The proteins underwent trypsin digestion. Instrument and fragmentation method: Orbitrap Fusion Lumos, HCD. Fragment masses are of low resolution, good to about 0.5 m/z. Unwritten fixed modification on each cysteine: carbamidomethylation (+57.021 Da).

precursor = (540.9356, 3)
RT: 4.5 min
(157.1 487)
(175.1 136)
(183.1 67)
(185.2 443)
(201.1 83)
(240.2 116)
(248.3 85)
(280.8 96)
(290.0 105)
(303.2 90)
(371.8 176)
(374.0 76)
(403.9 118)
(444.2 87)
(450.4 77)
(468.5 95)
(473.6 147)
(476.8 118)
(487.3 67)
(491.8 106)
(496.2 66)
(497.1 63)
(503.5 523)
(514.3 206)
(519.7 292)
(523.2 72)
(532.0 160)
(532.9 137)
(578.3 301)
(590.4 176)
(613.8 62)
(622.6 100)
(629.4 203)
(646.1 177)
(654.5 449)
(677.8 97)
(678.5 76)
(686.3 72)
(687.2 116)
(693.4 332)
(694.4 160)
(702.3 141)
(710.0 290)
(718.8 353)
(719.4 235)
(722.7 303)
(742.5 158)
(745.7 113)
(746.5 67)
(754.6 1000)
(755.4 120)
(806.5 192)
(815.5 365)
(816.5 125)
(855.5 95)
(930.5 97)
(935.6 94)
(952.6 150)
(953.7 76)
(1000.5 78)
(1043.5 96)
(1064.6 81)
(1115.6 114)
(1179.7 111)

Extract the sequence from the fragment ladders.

Since the precursor at m/z 540.9356 has charge 3+, its neutral mass is 1619.785 Da.

y series (read from the C-terminus; start 19.018, water plus a proton):
y1 175.1: +156.1 = R
y2 303.2: +128.1 = K/Q
y3 450.4: +147.2 = a mass that would fit F, or M(+15.99)
y4 578.3: +127.9 = K/Q
y5 693.4: +115.1 = D
y6 806.5: +113.1 = L/I
y7 935.6: +129.1 = E
y8 1064.6: +129.0 = E
y9 1179.7: +115.1 = D
Spacing between the final y ion and MH+: 441.1 = an unread stretch

b ions read from the N-terminal end; the starting point is a proton (1.007):
b2 185.2: +184.2 = a gap consistent with A + L/I, or P + S
b? 686.3: +501.1 = an unread stretch
b? 815.5: +129.2 = E
b? 1043.5: +228.0 = a gap consistent with D + L/I, or E + V, or M + P, or N + N

From b 185.2, y 1179.7 and the neutral mass: 256.9 = a gap consistent with A + W, or C(+57.02) + P, or E + K/Q, or R + T

Combined: (184.2 Da)(256.9 Da)DEELD(K/Q)(147.2 Da)(K/Q)R. These steps give only the mass of each gap. Any L could be I.

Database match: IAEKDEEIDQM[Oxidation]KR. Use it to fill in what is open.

Gap 184.2 -> IA (184.121)
Gap 256.9 -> EK (257.138)
Gap 147.2 -> M[Oxidation] (147.035)
Calculated mass 1619.782 Da; observed 1619.785 Da.

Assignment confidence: almost certain
Fragment annotation: 157.1 [a2 or y1-18]; 175.1 [y1]; 185.2 [b2]; 290.0 [y4^2]; 303.2 [y2]; 403.9 [y6^2]; 450.4 [y3]; 468.5 [y7^2]; 503.5 [y12^3]; 578.3 [y4]; 590.4 [y9^2]; 654.5 [y10^2]; 686.3 [b6]; 693.4 [y5]; 694.4 [y5 13C]; 710.0 [y11-18^2]; 718.8 [y11^2]; 754.6 [y12^2]; 806.5 [y6]; 815.5 [b7]; 816.5 [b7 13C]; 935.6 [y7]; 1043.5 [b9]; 1064.6 [y8]; 1179.7 [y9]